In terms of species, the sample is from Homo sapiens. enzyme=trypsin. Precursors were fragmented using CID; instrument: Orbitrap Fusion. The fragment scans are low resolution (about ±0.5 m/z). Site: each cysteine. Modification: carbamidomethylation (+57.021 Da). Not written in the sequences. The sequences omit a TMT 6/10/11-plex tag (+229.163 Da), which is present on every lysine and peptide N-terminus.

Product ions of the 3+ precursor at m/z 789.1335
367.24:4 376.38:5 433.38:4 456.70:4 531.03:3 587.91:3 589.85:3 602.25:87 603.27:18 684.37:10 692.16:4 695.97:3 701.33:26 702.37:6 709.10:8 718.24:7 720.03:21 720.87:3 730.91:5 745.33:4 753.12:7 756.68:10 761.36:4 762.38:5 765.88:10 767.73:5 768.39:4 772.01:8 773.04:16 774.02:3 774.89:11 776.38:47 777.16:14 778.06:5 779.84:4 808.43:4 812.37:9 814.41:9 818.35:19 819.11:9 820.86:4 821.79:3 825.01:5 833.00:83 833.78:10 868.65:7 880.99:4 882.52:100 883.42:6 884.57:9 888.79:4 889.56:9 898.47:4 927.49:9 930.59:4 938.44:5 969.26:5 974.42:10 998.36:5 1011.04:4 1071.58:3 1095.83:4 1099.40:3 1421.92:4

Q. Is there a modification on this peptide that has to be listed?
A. No modifications to list.

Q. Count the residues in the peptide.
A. 17 amino acid residues.

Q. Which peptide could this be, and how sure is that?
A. VLSYPAHEQIALLVPEK
Reliability: 99%

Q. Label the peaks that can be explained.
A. y1 = 376.38; y3 = 602.25; y4 = 701.33; y5 = 814.41; y6 = 927.49; b11^2+ = 720.03; b12^2+ = 776.38; b13^2+ = 833.00; b14^2+ = 882.52; b10^2+ or y4-17 = 684.37; y3 isotope = 603.27; y4 isotope = 702.37

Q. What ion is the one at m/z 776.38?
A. The ion b12^2+ gives the peak at m/z 776.38; it corresponds to the first 12 residues (VLSYPAHEQIAL), charge 2+.

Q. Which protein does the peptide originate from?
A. Endoplasmic reticulum aminopeptidase 2 (ERAP2, Q6P179), residues 139 to 155.

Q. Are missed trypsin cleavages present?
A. None were missed.

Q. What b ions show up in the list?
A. b11, b12, b13 and b14.